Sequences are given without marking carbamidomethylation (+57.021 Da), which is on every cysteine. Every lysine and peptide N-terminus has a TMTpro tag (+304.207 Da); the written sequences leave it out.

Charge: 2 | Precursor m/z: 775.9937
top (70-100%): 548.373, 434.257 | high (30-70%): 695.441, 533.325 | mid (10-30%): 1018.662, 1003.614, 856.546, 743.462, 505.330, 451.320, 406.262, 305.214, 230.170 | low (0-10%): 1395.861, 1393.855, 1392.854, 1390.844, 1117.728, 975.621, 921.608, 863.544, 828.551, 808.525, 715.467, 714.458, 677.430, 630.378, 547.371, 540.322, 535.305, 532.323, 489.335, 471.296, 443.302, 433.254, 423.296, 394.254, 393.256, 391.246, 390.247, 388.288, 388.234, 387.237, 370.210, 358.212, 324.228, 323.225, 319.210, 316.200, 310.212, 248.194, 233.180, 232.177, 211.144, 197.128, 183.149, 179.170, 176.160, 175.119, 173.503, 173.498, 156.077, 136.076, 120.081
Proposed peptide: EVPLIFPK (99%)
PTMs: only the fixed ones | Error: -0.0 ppm | Backbone bonds with an ion: 7 of 7 | Measured neutral mass: 1549.973 Da | Order taken from the database: none
Peak assignments: 120.081 (immonium F), 183.149 (internal PL-CO), 197.128 (internal VP), 211.144 (internal PL), 305.214 (whole tag), 310.212 (internal VPL), 324.228 (internal PLI), 358.212 (internal IFP), 406.262 (a_1+), 423.296 (internal VPLI), 434.257 (b_1+), 451.320 (y_1+), 471.296 (internal PLIF), 505.330 (a_2+), 533.325 (b_2+), 548.373 (y_2+), 630.378 (b_3+), 677.430 (y_3-H2O+), 695.441 (y_3+), 715.467 (a_4+), 743.462 (b_4+), 808.525 (y_4+), 828.551 (a_5+), 856.546 (b_5+), 921.608 (y_5+), 975.621 (a_6+), 1003.614 (b_6+), 1018.662 (y_6+), 1117.728 (y_7+)

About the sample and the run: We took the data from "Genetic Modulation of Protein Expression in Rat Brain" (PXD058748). The sample analysed here came from Rattus norvegicus. Experimental condition: material: whole brain. The protein sample was treated with trypsin for digestion. Fragmentation was carried out by HCD, with Orbitrap Fusion as the instrument.